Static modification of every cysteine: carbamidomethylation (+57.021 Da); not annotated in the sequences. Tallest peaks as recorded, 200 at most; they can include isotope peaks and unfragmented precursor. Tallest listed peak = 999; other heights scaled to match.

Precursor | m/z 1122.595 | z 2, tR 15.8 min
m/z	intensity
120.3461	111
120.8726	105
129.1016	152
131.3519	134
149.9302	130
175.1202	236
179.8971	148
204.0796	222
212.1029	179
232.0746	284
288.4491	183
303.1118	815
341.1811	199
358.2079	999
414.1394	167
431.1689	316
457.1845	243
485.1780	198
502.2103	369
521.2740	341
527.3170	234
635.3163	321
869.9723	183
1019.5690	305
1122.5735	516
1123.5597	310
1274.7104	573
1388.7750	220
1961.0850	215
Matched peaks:
| m/z | ion |
|---|---|
| 358.2079 | y3 +PNK |
| 521.2740 | y4 +Y |
| 635.3163 | y5 +N |
| 1274.7104 | y12 |
| 232.0746 | b2 +CA |
| 303.1118 | b3 +A |
| 431.1689 | b4 +Q |
| 502.2103 | b5 +A |
| 129.1016 | y1-18 |
| 341.1811 | y3-17 |
| 414.1394 | b4-17 |
| 485.1780 | b5-17 |
| 204.0796 | a2 |
| 212.1029 | internal-PN |
Top hit: CAAQALQNIAAISLAINYPNK
Confidence: high
Modified residues: only the fixed ones; Chemical formula: C98H162N28O30S; Matched intensity: 61%; Bonds covered: 8 of 20; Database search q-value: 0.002; Observed mass: 2243.175 Da; Residues the ladder does not order: C1-A2, L6-I9, A10-I16, P19-K21

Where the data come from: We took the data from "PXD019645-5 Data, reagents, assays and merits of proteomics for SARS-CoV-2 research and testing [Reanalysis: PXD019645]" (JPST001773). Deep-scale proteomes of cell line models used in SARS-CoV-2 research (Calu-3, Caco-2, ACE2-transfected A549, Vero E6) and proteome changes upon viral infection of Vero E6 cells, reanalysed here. Proteins were cut into peptides with trypsin. Data were collected on Orbitrap Fusion Lumos.